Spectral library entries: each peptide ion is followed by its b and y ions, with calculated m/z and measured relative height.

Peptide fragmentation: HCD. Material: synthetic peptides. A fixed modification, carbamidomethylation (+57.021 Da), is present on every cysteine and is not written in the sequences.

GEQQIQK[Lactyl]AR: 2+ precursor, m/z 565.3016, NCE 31
175.119 48 y1
187.071 45 b2
246.156 30 y2
287.669 1 y4(2+)
315.130 24 b3
344.211 6 y5(2+)
443.188 16 b4
446.272 40 y3
536.791 1 y8(2+)
556.273 17 b5
574.331 100 y4
684.331 1 b6
687.415 72 y5
815.473 47 y6
884.447 1 b7
943.532 15 y7
955.484 1 b8

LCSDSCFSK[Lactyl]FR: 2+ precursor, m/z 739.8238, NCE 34
175.119 100 y1
322.187 27 y2
522.303 15 y3
609.336 49 y4
756.404 49 y5

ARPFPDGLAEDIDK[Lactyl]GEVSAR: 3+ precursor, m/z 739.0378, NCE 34
175.119 26 y1
228.146 8 b2
246.156 7 y2
333.188 31 y3
371.188 6 b7(2+)
409.722 4 y7(2+)
427.730 10 b8(2+)
432.257 25 y4
463.248 6 b9(2+)
472.267 14 b4
561.299 16 y5
618.321 100 y6
684.346 24 b6
741.368 37 b7
818.437 39 y7
854.452 35 b8
872.423 3 y16(2+)
925.489 20 b9
933.464 78 y8
1046.548 16 y9
1054.532 11 b10
1161.575 25 y10
1169.559 54 b11
1282.643 4 b12
1290.617 13 y11
1361.654 6 y12
1397.670 17 b13

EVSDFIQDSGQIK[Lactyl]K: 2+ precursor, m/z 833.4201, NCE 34
147.113 25 y1
229.118 35 b2
316.150 6 b3
347.229 100 y2
431.177 23 b4
460.313 44 y3
578.246 18 b5
588.372 5 y4
645.393 26 y5
691.330 8 b6
732.425 66 y6
847.452 82 y7
975.511 91 y8
1088.595 71 y9
1235.663 25 y10
1350.690 15 y11
1437.722 35 y12

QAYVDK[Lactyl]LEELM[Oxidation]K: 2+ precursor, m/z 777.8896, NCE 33
147.113 93 y1
200.103 94 b2
294.148 53 y2
363.166 63 b3
407.232 37 y3
536.275 41 y4
577.262 12 b5
665.317 58 y5
778.401 63 y6
978.518 40 y7
1093.545 100 y8
1192.613 49 y9
1355.676 47 y10

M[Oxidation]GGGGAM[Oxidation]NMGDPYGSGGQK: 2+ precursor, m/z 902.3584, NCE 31
147.113 11 y1
205.064 20 b2
262.086 13 b3
275.171 7 y2
319.107 1 b4
332.193 8 y3
376.129 9 b5
389.214 21 y4
447.166 11 b6
476.246 26 y5
483.220 1 y10(2+)
533.268 50 y6
594.201 4 b7
679.279 1 y13(2+)
696.331 11 y7
793.384 100 y8
908.411 13 y9
965.432 45 y10
1096.473 5 y11
1210.516 7 y12
1357.551 1 y13
1542.631 1 y16

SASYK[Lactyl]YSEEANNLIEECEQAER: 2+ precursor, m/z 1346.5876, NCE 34
159.076 24 b2
175.119 100 y1
246.108 41 b3
304.162 30 y2
375.199 61 y3
409.172 18 b4
503.257 74 y4
609.288 43 b5
632.300 44 y5
772.351 26 b6
1117.468 9 b9
1529.675 12 b13

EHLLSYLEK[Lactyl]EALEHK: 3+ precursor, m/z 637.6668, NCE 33
147.113 18 y1
267.109 86 b2
284.172 56 y2
299.171 8 y5(2+)
380.193 70 b3
413.214 29 y3
463.751 20 y7(2+)
493.277 26 b4
526.298 30 y4
528.272 5 y8(2+)
580.309 21 b5
584.814 10 y9(2+)
593.311 4 b9(2+)
597.336 76 y5
657.832 2 b10(2+)
666.346 7 y10(2+)
709.862 8 y11(2+)
726.378 100 y6
743.372 47 b6
766.404 7 y12(2+)
822.946 5 y13(2+)
856.456 34 b7
926.494 72 y7
985.499 31 b8
1055.537 63 y8
1168.621 22 y9
1185.615 6 b9
1314.658 4 b10
1331.684 4 y10
1385.695 3 b11
1418.716 11 y11

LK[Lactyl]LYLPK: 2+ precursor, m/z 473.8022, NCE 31
147.113 11 y1
244.166 100 y2
314.207 13 b2
357.250 4 y3
417.260 2 y6(2+)
427.292 4 b3
520.313 3 y4
590.355 4 b4
633.397 13 y5
703.439 1 b5
833.513 8 y6

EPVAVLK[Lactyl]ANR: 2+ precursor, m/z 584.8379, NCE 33
175.119 26 y1
227.103 2 b2
289.162 6 y2
326.171 3 b3
337.203 4 y5(2+)
360.199 17 y3
386.737 2 y6(2+)
397.208 3 b4
496.277 1 b5
560.315 43 y4
673.399 100 y5
772.468 47 y6
843.505 54 y7
942.573 21 y8

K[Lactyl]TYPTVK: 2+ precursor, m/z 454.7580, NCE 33
147.113 38 y1
246.181 26 y2
302.171 26 b2
347.229 15 y3
444.282 100 y4
465.234 28 b3
562.287 3 b4
607.345 57 y5
663.335 4 b5
708.393 53 y6
762.403 1 b6